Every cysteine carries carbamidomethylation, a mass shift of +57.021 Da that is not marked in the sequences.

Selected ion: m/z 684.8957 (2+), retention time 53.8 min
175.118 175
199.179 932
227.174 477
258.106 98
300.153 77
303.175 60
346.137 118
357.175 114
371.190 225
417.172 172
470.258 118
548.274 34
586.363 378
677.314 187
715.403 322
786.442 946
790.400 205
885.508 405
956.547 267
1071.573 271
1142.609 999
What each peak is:
175.118 y1
303.175 y2
586.363 y5
715.403 y6
786.442 y7
885.508 y8
956.547 y9
1071.573 y10
1142.609 y11
227.174 b2
470.258 y9-NH3 2+
199.179 a2
258.106 ADA internal
300.153 IAD internal
357.175 ADAV internal
371.190 IADA internal
ID: IIADAVAEGLIQR
Reliability: 0.99
Theoretical neutral mass: 1367.7773 Da
Precursor mass error: -0.3 ppm
Matched intensity: 89%
Precursor neutral mass: 1367.777 Da

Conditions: The digestion used trypsin. Instrument: Q Exactive HF.